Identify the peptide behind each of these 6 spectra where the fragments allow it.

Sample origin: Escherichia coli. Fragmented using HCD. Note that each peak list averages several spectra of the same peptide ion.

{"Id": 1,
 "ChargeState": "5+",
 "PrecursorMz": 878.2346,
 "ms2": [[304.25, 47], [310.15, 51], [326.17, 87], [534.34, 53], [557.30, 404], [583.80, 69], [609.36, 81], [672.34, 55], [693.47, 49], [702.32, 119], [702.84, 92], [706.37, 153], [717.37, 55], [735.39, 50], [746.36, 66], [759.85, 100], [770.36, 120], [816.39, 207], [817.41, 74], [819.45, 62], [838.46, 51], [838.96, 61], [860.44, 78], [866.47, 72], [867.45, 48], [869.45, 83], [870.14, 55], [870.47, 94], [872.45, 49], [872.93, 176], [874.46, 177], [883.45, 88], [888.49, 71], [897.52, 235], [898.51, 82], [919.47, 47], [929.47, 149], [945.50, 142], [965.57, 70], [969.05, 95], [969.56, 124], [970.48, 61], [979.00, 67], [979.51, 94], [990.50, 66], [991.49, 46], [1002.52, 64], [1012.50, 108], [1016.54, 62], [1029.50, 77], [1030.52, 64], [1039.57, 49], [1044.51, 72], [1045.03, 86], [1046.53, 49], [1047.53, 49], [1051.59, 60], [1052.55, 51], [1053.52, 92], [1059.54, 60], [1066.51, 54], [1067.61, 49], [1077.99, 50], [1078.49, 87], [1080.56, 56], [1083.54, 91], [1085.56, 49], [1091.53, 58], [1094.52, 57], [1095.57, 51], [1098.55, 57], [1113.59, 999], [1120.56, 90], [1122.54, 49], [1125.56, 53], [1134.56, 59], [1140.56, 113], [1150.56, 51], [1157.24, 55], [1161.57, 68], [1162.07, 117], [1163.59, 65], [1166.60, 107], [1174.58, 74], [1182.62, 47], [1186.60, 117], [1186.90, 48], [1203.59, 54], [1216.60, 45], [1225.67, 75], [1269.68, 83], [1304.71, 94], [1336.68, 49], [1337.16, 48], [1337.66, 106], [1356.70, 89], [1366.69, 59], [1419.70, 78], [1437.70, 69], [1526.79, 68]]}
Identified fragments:
ion	m/z
y11++	702.32
b6+	717.37
y6-NH3+	746.36
y12++	759.85
y13++	816.39
y14++	872.93
b8-H2O+	883.45
y15++	929.47
y16-NH3++	970.48
y16++	979.00
y16++ iso1	979.51
b9-NH3+	1012.50
b9+	1029.50
b18++	1044.51
b18++ iso1	1045.03
y26+++	1053.52
b10-H2O+	1098.55
b20++	1150.56
y30+++	1186.60
y22++	1336.68
Proposed peptide: TM(+15.99)LLQNIAQSIAYN(+0.98)HPDC(+57.02)VLMVLLIDERPEEVTEMQR (medium); else TM(+15.99)LLQN(+0.98)IAQSIAYNHPDC(+57.02)VLMVLLIDERPEEVTEMQR (very low)
From protein: Transcription termination factor Rho (rho, P0AG30) | Protein positions: 185-221 | Organism: Escherichia coli

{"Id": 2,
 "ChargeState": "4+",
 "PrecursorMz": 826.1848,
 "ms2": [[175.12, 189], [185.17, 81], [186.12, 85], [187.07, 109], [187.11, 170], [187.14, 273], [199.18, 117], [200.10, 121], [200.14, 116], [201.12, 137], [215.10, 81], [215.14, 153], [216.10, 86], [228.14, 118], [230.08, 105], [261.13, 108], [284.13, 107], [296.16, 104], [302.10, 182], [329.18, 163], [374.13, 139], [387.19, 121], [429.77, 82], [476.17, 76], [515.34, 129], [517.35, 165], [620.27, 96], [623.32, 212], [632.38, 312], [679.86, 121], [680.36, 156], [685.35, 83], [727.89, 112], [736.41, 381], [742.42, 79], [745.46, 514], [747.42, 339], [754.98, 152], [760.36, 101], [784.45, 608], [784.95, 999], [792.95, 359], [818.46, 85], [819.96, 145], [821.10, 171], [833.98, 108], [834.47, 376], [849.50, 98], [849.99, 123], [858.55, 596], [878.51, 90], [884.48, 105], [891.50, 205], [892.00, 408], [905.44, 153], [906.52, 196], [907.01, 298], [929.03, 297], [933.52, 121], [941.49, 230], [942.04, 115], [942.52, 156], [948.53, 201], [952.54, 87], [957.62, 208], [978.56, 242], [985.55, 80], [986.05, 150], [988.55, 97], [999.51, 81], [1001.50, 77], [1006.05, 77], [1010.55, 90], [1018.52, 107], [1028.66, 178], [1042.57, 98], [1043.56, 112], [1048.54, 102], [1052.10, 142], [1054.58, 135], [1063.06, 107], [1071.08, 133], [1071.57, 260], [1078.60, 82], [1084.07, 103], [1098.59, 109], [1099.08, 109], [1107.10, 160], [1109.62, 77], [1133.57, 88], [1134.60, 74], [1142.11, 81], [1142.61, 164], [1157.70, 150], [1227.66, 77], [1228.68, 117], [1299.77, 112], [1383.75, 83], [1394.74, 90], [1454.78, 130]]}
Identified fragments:
ion	m/z
y1+	175.12
a2+	187.14
internal AAG	200.10
b2+	215.14
b3+	329.18
internal SAN(+0.98)L	387.19
y4+	515.34
y11++	623.32
y12++	679.86
y12++ iso1	680.36
b6+	685.35
y13-NH3++	727.89
y13++	736.41
y14-NH3++	784.45
y14-NH3++ iso1	784.95
y14++	792.95
y7+	834.47
y15++	849.50
b8+	905.44
y16++	907.01
y17-H2O++	933.52
y17++	942.52
y18++	986.05
b9-NH3+	1001.50
b9+	1018.52
y20-NH3++	1063.06
y20++	1071.57
y21-NH3++	1098.59
y21-NH3++ iso1	1099.08
y21++	1107.10
y22++	1142.61
y24++	1227.66
y13-NH3+	1454.78
Proposed peptide: TLNLQDYGIAAGNSAN(+0.98)LIILPAENGFDALRR (low); else TLNLQDYGIAAGN(+0.98)SANLIILPAENGFDALRR (very low)
From protein: Cytosine deaminase (codA, P25524) | Protein positions: 361-391 | Organism: Escherichia coli

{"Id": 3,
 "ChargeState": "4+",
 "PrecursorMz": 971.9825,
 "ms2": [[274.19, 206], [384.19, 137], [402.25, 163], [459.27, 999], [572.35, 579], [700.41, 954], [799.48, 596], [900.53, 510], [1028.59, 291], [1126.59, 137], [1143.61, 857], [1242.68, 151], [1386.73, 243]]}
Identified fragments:
ion	m/z
y2+	274.19
y3+	402.25
y4+	459.27
y5+	572.35
y6+	700.41
y7+	799.48
y8+	900.53
y9+	1028.59
y10-NH3+	1126.59
y10+	1143.61
y11+	1242.68
y13+	1386.73
Proposed peptide: TPTTVN(+0.98)GGTVHFKGEVVN(+0.98)AAC(+57.02)AVDAGSVDQTVQLGQVR (fairly high)
Mods: deamidation on N6, deamidation on N18 and carbamidomethylation on C21 | Explained intensity: 98%

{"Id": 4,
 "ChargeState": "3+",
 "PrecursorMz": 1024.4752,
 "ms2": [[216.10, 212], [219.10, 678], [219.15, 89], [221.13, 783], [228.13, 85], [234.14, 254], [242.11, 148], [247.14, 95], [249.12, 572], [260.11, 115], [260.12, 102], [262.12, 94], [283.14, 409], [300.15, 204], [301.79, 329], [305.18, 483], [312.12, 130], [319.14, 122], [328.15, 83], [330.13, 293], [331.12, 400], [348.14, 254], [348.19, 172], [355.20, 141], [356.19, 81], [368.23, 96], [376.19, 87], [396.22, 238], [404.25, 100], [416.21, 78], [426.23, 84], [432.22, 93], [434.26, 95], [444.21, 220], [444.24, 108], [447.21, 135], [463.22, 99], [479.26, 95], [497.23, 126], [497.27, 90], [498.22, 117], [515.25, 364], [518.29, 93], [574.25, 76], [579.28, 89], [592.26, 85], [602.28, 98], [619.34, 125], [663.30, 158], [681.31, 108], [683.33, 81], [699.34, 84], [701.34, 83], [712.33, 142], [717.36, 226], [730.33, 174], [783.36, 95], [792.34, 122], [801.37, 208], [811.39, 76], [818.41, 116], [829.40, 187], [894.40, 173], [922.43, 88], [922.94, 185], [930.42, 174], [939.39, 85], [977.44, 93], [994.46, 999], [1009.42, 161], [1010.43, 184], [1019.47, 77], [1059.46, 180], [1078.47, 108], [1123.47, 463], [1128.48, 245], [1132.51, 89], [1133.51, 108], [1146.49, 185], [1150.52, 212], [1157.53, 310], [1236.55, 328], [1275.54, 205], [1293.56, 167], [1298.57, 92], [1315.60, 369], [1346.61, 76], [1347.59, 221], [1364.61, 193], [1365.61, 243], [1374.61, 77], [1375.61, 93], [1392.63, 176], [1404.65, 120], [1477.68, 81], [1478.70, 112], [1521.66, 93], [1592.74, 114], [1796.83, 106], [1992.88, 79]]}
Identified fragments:
ion	m/z
internal AVG	228.13
y2+	234.14
b3-H2O+	242.11
b3+	260.12
y3+	305.18
internal DTN	331.12
b4-H2O+	355.20
internal FN(+0.98)I	376.19
y4+	404.25
b5-H2O+	426.23
b5+	444.24
y5+	518.29
y6+	619.34
b7-H2O+	683.33
b7+	701.34
b9-H2O+	811.39
b9+	829.40
y8+	894.40
y9+	1009.42
y9+ iso1	1010.43
y10+	1123.47
y22++	1157.53
y11+	1236.55
y12-H2O+	1347.59
b16+	1478.70
Proposed peptide: TASLAQEGATSSAVGFN(+0.98)IQ(+0.98)LNDC(+57.02)DTNVASK (fairly high); else TASLAQEGATSSAVGFN(+0.98)IQLN(+0.98)DC(+57.02)DTNVASK (very low)
Mods: deamidation on N17, deamidation on Q19 and carbamidomethylation on C23 | Explained intensity: 25% | From protein: Type-1 fimbrial protein, A chain (fimA, P04128) | Protein positions: 62-91 | Organism: Escherichia coli

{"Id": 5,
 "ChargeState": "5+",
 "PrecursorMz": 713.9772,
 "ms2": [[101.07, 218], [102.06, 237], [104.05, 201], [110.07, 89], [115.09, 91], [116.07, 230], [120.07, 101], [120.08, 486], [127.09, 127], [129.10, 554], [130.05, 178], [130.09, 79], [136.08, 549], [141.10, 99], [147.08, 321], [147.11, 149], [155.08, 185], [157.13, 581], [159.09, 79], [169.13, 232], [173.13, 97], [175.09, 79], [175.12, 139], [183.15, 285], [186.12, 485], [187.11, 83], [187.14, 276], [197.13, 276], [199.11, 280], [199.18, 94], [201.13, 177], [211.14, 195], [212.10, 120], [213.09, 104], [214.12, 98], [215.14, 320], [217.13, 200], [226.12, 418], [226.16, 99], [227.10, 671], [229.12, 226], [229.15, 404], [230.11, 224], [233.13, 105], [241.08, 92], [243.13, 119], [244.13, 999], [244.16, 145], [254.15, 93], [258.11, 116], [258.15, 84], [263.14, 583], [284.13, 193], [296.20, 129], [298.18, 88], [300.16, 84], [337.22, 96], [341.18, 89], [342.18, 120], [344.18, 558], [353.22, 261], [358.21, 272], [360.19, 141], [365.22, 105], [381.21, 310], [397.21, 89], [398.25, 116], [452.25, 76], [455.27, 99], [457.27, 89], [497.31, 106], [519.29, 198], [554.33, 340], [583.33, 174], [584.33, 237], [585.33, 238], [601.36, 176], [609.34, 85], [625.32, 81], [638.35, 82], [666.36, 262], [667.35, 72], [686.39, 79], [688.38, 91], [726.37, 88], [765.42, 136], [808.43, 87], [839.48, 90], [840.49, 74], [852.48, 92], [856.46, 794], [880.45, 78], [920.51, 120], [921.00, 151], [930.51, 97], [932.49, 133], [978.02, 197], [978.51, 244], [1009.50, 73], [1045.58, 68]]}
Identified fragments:
ion	m/z
imm Q	101.07
imm E	102.06
imm M	104.05
y1-H2O+	129.10
y1-NH3+	130.09
imm Y	136.08
y1+	147.11
a2+	187.14
b2-H2O+	197.13
b2+	215.14
y2-H2O+	226.16
y2+	244.16
y3-NH3+	341.18
y3+	358.21
y7++	398.25
y4+	457.27
y5+	554.33
y16-H2O++	840.49
y8+	852.48
Proposed peptide: TIATENAPAAIGPYVQGVDLGNM(+15.99)IITSGQIPVNPK (low)

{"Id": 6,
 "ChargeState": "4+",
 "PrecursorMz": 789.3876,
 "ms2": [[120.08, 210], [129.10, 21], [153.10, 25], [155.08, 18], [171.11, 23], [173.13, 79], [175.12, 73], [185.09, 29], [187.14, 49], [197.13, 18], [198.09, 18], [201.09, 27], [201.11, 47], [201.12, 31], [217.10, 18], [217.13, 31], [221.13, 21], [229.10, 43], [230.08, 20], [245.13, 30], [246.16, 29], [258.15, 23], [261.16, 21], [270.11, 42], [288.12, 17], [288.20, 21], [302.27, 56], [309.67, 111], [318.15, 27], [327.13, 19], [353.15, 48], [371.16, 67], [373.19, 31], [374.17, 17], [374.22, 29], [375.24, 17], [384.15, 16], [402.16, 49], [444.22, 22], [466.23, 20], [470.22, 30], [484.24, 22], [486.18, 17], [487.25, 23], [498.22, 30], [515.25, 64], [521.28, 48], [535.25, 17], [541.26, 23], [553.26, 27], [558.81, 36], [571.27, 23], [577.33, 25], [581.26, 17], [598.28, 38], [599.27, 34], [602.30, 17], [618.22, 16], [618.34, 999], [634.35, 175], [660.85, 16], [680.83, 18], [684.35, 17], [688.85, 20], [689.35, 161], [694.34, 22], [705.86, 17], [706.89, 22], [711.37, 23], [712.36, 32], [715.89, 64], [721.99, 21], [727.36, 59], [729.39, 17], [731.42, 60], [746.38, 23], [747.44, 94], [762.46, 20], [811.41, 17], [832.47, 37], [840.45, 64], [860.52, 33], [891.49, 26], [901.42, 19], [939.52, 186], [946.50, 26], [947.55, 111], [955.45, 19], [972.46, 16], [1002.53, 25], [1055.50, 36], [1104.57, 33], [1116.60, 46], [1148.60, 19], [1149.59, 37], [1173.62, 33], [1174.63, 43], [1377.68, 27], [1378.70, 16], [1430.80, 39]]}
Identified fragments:
ion	m/z
imm F	120.08
y1+	175.12
internal AE	201.09
a3+	245.13
y2+	246.16
internal SAE-H2O	270.11
internal SAE	288.12
y5++	309.67
internal PFQ	373.19
a4+	374.17
y3+	374.22
b4-H2O+	384.15
b4+	402.16
internal PFQA	444.22
a5+	487.25
b5-NH3+	498.22
b5+	515.25
y4+	521.28
b6-H2O+	598.28
b6-NH3+	599.27
y5+	618.34
b7-H2O+	711.37
b7-NH3+	712.36
b7+	729.39
y6+	731.42
y7+	832.47
b9+	901.42
y8+	946.50
b10-NH3+	955.45
b10+	972.46
b11-H2O+	1055.50
y10+	1104.57
Proposed peptide: TGNELTLDGATFSAETTLNNGTNTIPFQAR (fairly high)
Mods: none | Explained intensity: 47%